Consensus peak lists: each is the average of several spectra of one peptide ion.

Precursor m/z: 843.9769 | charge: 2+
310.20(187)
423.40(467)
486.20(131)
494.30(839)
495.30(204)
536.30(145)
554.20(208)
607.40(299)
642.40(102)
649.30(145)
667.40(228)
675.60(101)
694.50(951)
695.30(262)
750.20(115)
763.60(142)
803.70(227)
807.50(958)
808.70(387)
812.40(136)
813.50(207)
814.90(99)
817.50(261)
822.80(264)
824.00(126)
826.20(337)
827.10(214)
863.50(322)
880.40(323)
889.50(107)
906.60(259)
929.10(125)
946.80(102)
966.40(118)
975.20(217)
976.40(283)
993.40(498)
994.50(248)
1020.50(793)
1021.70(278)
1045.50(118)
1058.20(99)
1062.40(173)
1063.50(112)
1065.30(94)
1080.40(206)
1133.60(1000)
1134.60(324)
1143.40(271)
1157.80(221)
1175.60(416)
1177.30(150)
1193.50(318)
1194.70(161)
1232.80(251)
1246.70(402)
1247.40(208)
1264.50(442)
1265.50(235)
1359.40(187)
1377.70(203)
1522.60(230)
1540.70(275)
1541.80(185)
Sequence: GYSFVINVLSIALYK
Reliability: 99%
Modifications: none | Formula: C82H127N17O21 | Monoisotopic mass: 1685.9392 Da | Bonds covered: 11 of 14 | Protein match: Squalene epoxidase erg1 (erg1, Q9C1W3) | Residues: 347-361 | Taxon: Schizosaccharomyces pombe
Peak identities: 310.20 [y2+] | 423.40 [y3+] | 494.30 [y4+] | 495.30 [y4+ iso1] | 536.30 [b5-H2O+] | 554.20 [b5+] | 607.40 [y5+] | 649.30 [b6-H2O+] | 667.40 [b6+] | 694.50 [y6+] | 807.50 [y7+] | 880.40 [b8+] | 889.50 [y8-NH3+] | 906.60 [y8+] | 976.40 [b9-NH3+] | 993.40 [b9+] | 994.50 [b9+ iso1] | 1020.50 [y9+] | 1062.40 [b10-H2O+] | 1080.40 [b10+] | 1133.60 [y10+] | 1134.60 [y10+ iso1] | 1175.60 [b11-H2O+] | 1193.50 [b11+] | 1194.70 [b11+ iso1] | 1232.80 [y11+] | 1246.70 [b12-H2O+] | 1264.50 [b12+] | 1265.50 [b12+ iso1] | 1377.70 [b13+] | 1540.70 [b14+] | 1541.80 [b14+ iso1]

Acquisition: Organism: Schizosaccharomyces pombe. MS2 fragmentation method: CID. Fragments were measured at unit resolution, so match them within 0.5 m/z.